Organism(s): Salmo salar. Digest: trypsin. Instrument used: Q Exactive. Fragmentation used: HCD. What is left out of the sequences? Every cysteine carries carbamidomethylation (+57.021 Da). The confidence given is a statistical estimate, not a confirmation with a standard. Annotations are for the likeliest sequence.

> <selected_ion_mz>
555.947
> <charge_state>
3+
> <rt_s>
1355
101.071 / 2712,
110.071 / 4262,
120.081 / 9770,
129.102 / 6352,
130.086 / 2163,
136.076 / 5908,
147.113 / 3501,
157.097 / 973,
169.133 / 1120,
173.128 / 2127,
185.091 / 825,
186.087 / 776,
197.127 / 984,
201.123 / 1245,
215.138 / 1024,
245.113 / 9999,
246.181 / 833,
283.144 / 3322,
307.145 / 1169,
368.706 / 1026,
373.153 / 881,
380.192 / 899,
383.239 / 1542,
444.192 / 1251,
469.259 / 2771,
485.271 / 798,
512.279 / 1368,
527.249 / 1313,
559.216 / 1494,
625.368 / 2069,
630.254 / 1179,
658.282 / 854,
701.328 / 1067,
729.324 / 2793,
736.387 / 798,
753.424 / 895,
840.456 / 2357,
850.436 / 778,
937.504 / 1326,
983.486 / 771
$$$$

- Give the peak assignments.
  y1+	147.11
y2+	246.18
y3+	383.24
y4+	512.28
y5+	625.37
y6+	753.42
y7+	840.46
y8+	937.50
y8++	469.26
b2+	197.13
b6+	658.28
b7+	729.32
y1-H2O+	129.10
y1-NH3+	130.09
y6-NH3+	736.39
y6-NH3++	368.71
a2+	169.13
a7+	701.33
PM[Oxidation]Q internal	373.15
LEH internal	380.19
PM[Oxidation]QA internal	444.19
PM[Oxidation]QAD internal	559.22
PM[Oxidation]QADA internal	630.25
immonium Q	101.07
immonium H	110.07

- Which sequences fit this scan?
  VPM[Oxidation]QADAPSQLEHVK (98%)